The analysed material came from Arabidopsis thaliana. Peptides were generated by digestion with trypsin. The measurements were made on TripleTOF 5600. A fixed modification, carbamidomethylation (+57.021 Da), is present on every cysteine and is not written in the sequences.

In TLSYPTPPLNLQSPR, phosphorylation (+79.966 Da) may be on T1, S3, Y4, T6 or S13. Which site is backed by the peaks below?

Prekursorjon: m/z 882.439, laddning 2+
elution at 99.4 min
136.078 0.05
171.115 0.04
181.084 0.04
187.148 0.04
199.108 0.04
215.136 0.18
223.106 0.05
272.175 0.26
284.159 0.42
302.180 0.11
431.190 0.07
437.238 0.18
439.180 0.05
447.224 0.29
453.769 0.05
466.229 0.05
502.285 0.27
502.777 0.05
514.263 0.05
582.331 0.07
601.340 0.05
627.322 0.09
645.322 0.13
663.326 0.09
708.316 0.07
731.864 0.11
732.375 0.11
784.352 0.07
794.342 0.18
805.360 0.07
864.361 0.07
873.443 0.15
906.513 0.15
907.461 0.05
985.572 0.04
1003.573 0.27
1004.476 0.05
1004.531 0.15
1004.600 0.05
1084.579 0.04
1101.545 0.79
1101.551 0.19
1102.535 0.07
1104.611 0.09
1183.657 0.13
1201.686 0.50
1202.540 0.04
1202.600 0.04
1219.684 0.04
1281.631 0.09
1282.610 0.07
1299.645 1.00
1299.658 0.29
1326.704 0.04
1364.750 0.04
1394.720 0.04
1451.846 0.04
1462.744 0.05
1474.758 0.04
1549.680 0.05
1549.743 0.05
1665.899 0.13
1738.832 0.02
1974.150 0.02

The site is S13: TLSYPTPPLNLQS(+79.97)PR. With the modification on S13 there is a fit to b6+ at 663.326, y6+ at 794.342 and y9+ at 1101.545; with it on T6 there is not. S13, not Y4, is consistent with y6+ at 794.342, y9+ at 1101.545 and y11+ at 1299.645. The ion evidence from y6+ at 794.342, y9+ at 1101.545 and y11+ at 1299.645 matches a modified S13 and not a modification on S3.

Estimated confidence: firm, 99%
Assignments:
136.078 → immonium Y
171.115 → PT-CO internal
199.108 → PT internal
215.136 → b2+
272.175 → y2+
284.159 → b3-H2O+
447.224 → b4-H2O+
453.769 → y8-H3PO4++
502.285 → y9-H3PO4++
582.331 → y5-H3PO4+
601.340 → y11-H3PO4++
645.322 → b6-H2O+
663.326 → b6+
731.864 → y12++
794.342 → y6+
873.443 → p-H2O++
906.513 → y8-H3PO4+
1003.573 → y9-H3PO4+
1004.476 → y8+
1084.579 → b10+
1101.545 → y9+
1104.611 → y10-H3PO4+
1201.686 → y11-H3PO4+
1202.600 → y10+
1281.631 → y11-H2O+
1282.610 → y11-NH3+
1299.645 → y11+
1364.750 → y12-H3PO4+
1394.720 → b13-H3PO4+
1549.743 → y13+